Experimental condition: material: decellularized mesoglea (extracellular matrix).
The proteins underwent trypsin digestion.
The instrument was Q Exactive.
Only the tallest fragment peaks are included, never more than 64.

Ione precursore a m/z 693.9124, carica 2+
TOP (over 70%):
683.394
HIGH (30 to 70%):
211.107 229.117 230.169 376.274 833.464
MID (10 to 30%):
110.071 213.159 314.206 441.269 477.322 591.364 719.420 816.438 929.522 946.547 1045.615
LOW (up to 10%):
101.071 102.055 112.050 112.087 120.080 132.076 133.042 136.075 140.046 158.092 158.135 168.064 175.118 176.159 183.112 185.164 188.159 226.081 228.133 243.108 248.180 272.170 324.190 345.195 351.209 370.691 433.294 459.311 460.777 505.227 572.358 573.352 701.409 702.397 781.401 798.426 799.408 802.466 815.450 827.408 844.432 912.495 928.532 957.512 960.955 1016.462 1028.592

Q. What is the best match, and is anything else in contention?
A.
1) [Acetyl]-SVIVLNQNTK[TMT6plex]: very high, 99%

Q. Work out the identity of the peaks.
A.
101.071: Q immonium
102.055: a1
185.164: int VI-28
211.107: b2-18
213.159: int VI
228.133: int LN
229.117: b2
230.169: cleaved tag
243.108: int NQ
314.206: a3
324.190: b3-18
376.274: y1
441.269: b4
459.311: y2-18
477.322: y2
573.352: y3-18
591.364: y3
701.409: y4-18
702.397: y4-17
719.420: y4
815.450: y5-18
816.438: y5-17
833.464: y5
928.532: y6-18
929.522: y6-17
946.547: y6
1028.592: y7-17
1045.615: y7

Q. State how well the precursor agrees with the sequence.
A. The error is +1.5 ppm, given a calculated m/z of 693.9113.